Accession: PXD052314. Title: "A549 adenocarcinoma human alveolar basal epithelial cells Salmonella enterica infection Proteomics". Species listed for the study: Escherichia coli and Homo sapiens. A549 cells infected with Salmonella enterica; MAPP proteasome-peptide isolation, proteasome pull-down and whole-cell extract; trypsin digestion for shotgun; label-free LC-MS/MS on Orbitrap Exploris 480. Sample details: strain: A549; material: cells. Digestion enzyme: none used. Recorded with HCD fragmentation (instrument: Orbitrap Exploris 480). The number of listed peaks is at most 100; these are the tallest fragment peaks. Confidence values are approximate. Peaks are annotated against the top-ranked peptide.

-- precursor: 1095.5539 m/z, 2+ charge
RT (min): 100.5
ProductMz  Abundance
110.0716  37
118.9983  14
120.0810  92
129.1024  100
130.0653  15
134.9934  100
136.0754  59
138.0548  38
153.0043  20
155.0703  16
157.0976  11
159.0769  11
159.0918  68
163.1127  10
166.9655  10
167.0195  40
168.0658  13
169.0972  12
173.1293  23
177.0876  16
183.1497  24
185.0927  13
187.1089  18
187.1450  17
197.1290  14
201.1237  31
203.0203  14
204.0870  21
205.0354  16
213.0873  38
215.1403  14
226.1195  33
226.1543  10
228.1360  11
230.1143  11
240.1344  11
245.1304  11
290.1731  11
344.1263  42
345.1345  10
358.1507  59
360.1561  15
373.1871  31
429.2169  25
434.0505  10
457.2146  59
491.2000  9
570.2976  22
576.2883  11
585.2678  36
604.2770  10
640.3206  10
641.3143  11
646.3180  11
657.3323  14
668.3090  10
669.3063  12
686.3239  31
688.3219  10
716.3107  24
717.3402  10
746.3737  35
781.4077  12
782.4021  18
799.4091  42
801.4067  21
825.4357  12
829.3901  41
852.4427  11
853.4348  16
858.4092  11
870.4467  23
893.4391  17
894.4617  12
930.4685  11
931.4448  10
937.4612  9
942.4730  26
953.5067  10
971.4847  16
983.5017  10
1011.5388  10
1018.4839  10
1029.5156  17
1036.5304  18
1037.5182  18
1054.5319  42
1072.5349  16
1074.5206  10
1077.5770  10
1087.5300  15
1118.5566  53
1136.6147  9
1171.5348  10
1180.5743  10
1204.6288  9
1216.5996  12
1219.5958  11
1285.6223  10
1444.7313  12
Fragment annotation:
- 177.0876: y2
- 290.1731: y3
- 746.3737: y7
- 893.4391: y8
- 1118.5566: y10
- 1219.5958: y11
- 358.1507: b3
- 457.2146: b4
- 686.3239: b6
- 799.4091: b7
- 870.4467: b8
- 971.4847: b9
- 1072.5349: b10
- 1444.7313: b13
- 159.0769: y2-H2O
- 668.3090: b6-H2O
- 669.3063: b6-NH3
- 781.4077: b7-H2O
- 852.4427: b8-H2O
- 853.4348: b8-NH3
- 1054.5319: b10-H2O
- 344.1263: internal-PDM
- 360.1561: internal-FPD
- 373.1871: internal-PQF
- 570.2976: internal-PDMIL
- 585.2678: internal-PQFPD
- 716.3107: internal-PQFPDM
- 120.0810: imm F
- 159.0918: imm W
Sequence: NGWVTQIATTPQFPDMILSA (98%)
Modifications: none | Matched intensity: 39% | Bond coverage: 11 of 19 | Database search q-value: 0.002 | Source protein: Small ribosomal subunit protein RACK1 (RACK1, P63244) | Protein positions: 15-34 | Organism: Homo sapiens